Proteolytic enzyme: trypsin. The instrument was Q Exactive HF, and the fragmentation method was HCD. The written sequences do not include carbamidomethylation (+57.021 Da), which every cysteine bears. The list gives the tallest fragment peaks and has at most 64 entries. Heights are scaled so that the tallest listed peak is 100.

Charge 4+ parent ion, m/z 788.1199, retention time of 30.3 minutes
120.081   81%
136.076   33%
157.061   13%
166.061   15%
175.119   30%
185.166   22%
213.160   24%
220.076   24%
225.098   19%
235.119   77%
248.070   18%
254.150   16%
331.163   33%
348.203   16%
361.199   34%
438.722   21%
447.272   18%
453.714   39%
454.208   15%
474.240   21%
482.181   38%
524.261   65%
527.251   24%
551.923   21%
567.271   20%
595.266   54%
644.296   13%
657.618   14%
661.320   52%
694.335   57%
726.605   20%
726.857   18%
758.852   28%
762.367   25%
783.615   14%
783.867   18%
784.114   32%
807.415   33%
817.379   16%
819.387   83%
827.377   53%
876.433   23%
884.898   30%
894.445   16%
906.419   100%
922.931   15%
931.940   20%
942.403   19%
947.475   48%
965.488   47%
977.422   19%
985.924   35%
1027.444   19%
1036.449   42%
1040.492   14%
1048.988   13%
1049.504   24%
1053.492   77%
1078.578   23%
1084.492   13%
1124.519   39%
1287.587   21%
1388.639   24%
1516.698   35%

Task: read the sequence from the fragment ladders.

Precursor m/z = 788.1199, charge = 4+, neutral mass = 3148.450 Da.

We read the y series from the C-terminus, starting from water plus a proton (19.018):
y1 175.119: +156.101 = R
y2 361.199: +186.080 = W
y3 524.261: +163.062 = Y
y4 661.320: +137.059 = H
y5 762.367: +101.047 = T
y6 819.387: +57.020 = G
y7 906.419: +87.032 = S
y8 1053.492: +147.073 = F
y9 1124.519: +71.027 = A
y10 1287.587: +163.068 = Y
y11 1388.639: +101.052 = T
y? 1516.698: +128.059 = maybe Q, or A + G; order not shown
MH+ exceeds the last y ion by 1632.76, corresponding to a gap of unknown composition

b series, read from the N-terminus, starting from a proton (1.007):
b2 248.070: +247.063 = maybe C(+57.02) + S; order not shown
b4 482.181: +234.111 = maybe A + Y, or F + S, or H + P; order not shown
b5 595.266: +113.085 = L/I
b6 694.335: +99.069 = V
b7 807.415: +113.080 = L/I
b8 894.445: +87.030 = S
b9 965.488: +71.043 = A
b10 1078.578: +113.090 = L/I

Between the cleavages of b 1078.578 and y 1516.698, by the precursor mass: 555.19 = a gap of unknown composition

Putting the steps together: <gap 247.063><gap 234.111>LVLSAL<gap 555.19><gap 128.059>TYAFSGTHYWR. This is not a full sequence. L = Leu or Ile.

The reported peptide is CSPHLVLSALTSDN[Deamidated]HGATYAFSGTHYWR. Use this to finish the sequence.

C[Carbamidomethyl]S accounts for the 247.063 gap (calc. 247.063).
PH accounts for the 234.111 gap (calc. 234.112).
TSDN[Deamidated]H accounts for the 555.19 gap (calc. 555.193).
GA accounts for the 128.059 gap (calc. 128.059).
The peptide's calculated mass is 3148.446 Da.

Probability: 98%
Fragment assignments: 175.119 y(1) +R, 361.199 y(2) +W, 524.261 y(3) +Y, 661.320 y(4) +H, 331.163 y(4)^2+, 762.367 y(5) +T, 819.387 y(6) +G, 906.419 y(7) +S, 453.714 y(7)^2+, 1053.492 y(8) +F, 527.251 y(8)^2+, 1124.519 y(9) +A, 1287.587 y(10) +Y, 644.296 y(10)^2+, 1388.639 y(11) +T, 1516.698 y(13) +GA, 758.852 y(13)^2+, 827.377 y(14)^2+ +H, 551.923 y(14)^3+, 884.898 y(15)^2+ +N[Deamidated], 942.403 y(16)^2+ +D, 985.924 y(17)^2+ +S, 657.618 y(17)^3+, 1036.449 y(18)^2+ +T, 248.070 b(2) +CS, 482.181 b(4) +PH, 595.266 b(5) +L, 694.335 b(6) +V, 807.415 b(7) +L, 894.445 b(8) +S, 965.488 b(9) +A, 1078.578 b(10) +L, 817.379 b(15)^2+, 931.940 b(18)^2+ +GAT, 1048.988 b(20)^2+ +YA, 977.422 y(17)-NH3^2+, 1027.444 y(18)-H2O^2+, 876.433 b(8)-H2O, 438.722 b(8)-H2O^2+, 947.475 b(9)-H2O, 474.240 b(9)-H2O^2+, 922.931 b(18)-H2O^2+, 220.076 a(2), 567.271 a(5), 783.615 parent-H2O^4+, 783.867 parent-NH3^4+, 185.166 int LV-CO, 213.160 int LV, 235.119 int PH, 348.203 int PHL, 447.272 int PHLV, 120.081 imm. F, 136.076 imm. Y, 784.114 parent-NH3^4+ iso1